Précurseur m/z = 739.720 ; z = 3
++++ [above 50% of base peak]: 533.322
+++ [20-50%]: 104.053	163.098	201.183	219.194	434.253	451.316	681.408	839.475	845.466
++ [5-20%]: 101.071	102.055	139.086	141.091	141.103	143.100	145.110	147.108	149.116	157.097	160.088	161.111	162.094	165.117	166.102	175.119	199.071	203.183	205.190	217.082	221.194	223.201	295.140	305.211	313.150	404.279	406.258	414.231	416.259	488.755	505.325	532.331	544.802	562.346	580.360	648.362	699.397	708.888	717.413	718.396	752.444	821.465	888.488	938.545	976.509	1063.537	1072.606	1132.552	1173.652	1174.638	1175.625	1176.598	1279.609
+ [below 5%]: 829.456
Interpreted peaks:
| m/z | ion |
|---|---|
| 101.071 | immonium Q |
| 102.055 | immonium E |
| 104.053 | immonium M |
| 199.071 | internal-SE-H2O |
| 217.082 | internal-SE |
| 295.140 | internal-PSQ-H2O |
| 305.211 | tag ion |
| 313.150 | internal-PSQ |
| 406.258 | a_1 |
| 434.253 | b_1 |
| 451.316 | y_1 |
| 505.325 | a_2 |
| 533.322 | b_2 |
| 562.346 | y_2-H2O |
| 580.360 | y_2 |
| 681.408 | y_3 |
| 699.397 | b_4-H2O |
| 717.413 | b_4 |
| 752.444 | y_4 |
| 821.465 | y_5-H2O |
| 839.475 | y_5 |
| 845.466 | b_5 |
| 938.545 | y_6 |
| 976.509 | b_6 |
| 1063.537 | b_7 |
| 1132.552 | b_8-H2O |
| 1279.609 | b_9 |
Proposed peptide: [+304.2054]-EVPSQMSSEVSATEK[+304.2054] (confidence 99%)
PTMs: an iTRAQ 8-plex tag on the N-terminus and an iTRAQ 8-plex tag on K15
Molecular formula: C79[13C]14H157N23[15N]2O34S
Cleavages seen: 12 of 14
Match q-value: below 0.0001
From protein: Microtubule-associated protein 1Ab (A0A3Q1EYE7)
Protein positions: 2440-2454
Organism: Acanthochromis polyacanthus
Precursor neutral mass: 2216.138 Da
Order taken from the database: P3-S4, S8-E9

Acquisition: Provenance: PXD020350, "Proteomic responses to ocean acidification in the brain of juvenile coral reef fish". This sample is of Acanthochromis polyacanthus origin. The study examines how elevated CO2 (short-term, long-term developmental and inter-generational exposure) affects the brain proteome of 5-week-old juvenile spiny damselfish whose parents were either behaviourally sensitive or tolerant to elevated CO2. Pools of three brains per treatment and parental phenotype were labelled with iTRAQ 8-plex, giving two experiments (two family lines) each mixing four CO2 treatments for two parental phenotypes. Sample details: material: whole brain; time: juvenile, 5 weeks old; extract: protein, tryptic peptides, SCX fractionated; mixed channels: control and elevated CO2 (short-term, long-term, inter-generational) for sensitive and tolerant parental phenotypes. Proteolysis: trypsin. The experiment used Q Exactive HF as its mass spectrometer.